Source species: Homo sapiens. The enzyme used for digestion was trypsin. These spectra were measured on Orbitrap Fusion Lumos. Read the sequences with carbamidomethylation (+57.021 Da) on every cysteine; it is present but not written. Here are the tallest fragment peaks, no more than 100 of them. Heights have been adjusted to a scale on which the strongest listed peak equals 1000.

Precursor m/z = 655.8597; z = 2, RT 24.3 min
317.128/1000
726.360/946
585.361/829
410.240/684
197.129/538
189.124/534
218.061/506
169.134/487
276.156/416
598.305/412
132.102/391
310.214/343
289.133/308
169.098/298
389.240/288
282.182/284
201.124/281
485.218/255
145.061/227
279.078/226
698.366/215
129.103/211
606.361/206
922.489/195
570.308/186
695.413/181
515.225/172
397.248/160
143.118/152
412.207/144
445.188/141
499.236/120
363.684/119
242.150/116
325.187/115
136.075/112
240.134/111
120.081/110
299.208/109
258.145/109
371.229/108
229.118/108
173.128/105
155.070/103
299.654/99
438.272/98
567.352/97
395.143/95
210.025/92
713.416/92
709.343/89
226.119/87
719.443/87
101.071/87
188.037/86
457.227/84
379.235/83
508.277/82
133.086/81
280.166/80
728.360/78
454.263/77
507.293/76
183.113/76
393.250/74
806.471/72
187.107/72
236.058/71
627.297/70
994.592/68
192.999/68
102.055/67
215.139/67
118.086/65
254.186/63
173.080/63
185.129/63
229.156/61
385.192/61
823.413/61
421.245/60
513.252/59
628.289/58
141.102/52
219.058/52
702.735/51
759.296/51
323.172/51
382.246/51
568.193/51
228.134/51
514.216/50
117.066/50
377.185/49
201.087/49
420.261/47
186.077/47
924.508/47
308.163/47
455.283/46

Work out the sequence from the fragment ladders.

Precursor m/z = 655.8597, charge = 2+, neutral mass = 1309.705 Da.

The y ladder begins at 19.018 (water plus a proton) and is read from the C-terminus:
y1 132.102: +113.084 = L/I
y2 189.124: +57.022 = G
y3 276.156: +87.032 = S
y4 389.240: +113.084 = L/I
y6 585.361: +196.121 = a gap that fits P + V (order open)
y7 713.416: +128.055 = Q
y 994.592: +281.176 = a gap, not read here
Remaining mass between the last y ion and MH+: 316.12 = a gap that fits C(+57.02) + R (order open)

Reading the b ions from the N-terminus, with a proton (1.007) as the start:
b2 218.061: +217.054 = a gap that fits C(+57.02) + G (order open)
b3 317.128: +99.067 = V
b5 485.218: +168.090 = a gap that fits A + P (order open)
b6 598.305: +113.087 = L/I
b7 726.360: +128.055 = Q
b8 823.413: +97.053 = P
b9 922.489: +99.076 = V

These steps get as far as [217.054 Da]V[168.090 Da]LQPVLSGL, leaving the gaps open. Each L may be isoleucine.

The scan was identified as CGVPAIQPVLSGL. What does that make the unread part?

C[Carbamidomethyl]G accounts for the 217.054 gap (calc. 217.052).
PA accounts for the 168.090 gap (calc. 168.090).
Total: 1309.706 Da calculated, 1309.705 Da from the precursor.

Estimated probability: 0.99
Assignments: immonium Q = 101.071; internal SG-28 = 117.066; y1 = 132.102; internal PA-28 = 141.102; internal SG = 145.061; internal PA = 169.098; internal VP-28 = 169.134; internal LS-28 = 173.128; internal LS-18 = 183.113; internal AI = 185.129; y2 = 189.124; internal VP = 197.129; internal LS = 201.124; b2 = 218.061; internal QP = 226.119; internal IQ = 242.150; y3-18 = 258.145; y3 = 276.156; internal PAI = 282.182; a3 = 289.133; internal PVL = 310.214; b3 = 317.128; internal QPV = 325.187; y4-18 = 371.229; y4 = 389.240; internal PVLS = 397.248; internal PAIQ = 410.240; internal IQPV = 438.272; internal PVLSG = 454.263; a5 = 457.227; b5 = 485.218; internal PAIQP = 507.293; y6-18 = 567.352; a6 = 570.308; y6 = 585.361; b6 = 598.305; internal PAIQPV = 606.361; y7-18 = 695.413; a7 = 698.366; y7 = 713.416; b7 = 726.360; b8 = 823.413; b9 = 922.489; y10 = 994.592